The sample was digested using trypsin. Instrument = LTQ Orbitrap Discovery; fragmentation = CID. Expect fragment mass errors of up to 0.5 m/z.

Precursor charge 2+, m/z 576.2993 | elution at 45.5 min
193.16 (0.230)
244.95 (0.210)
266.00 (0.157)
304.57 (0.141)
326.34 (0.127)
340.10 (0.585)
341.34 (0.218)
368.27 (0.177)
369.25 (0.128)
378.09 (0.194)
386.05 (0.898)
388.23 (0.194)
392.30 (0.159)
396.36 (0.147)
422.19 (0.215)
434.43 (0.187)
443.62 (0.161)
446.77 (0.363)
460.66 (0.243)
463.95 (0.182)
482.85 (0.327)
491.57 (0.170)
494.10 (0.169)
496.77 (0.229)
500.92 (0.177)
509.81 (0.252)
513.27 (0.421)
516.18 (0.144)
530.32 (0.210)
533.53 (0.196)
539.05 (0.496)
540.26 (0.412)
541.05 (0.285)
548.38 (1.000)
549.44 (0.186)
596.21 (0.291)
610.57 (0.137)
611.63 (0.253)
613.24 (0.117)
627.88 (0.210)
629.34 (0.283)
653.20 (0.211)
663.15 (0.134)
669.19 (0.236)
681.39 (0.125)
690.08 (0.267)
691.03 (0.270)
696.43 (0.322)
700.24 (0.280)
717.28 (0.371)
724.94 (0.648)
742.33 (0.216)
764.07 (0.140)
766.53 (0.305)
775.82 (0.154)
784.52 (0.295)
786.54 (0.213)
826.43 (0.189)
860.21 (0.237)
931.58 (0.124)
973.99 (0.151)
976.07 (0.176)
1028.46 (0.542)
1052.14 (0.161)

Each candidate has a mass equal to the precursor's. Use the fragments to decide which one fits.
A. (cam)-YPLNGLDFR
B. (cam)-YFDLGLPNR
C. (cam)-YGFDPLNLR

Select B ((cam)-YFDLGLPNR).

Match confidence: high, 90%
Assigned peaks: 386.05 = y3, 669.19 = y6, 784.52 = y7, 931.58 = y8, 482.85 = b3, 596.21 = b4, 653.20 = b5, 766.53 = b6, 340.10 = a2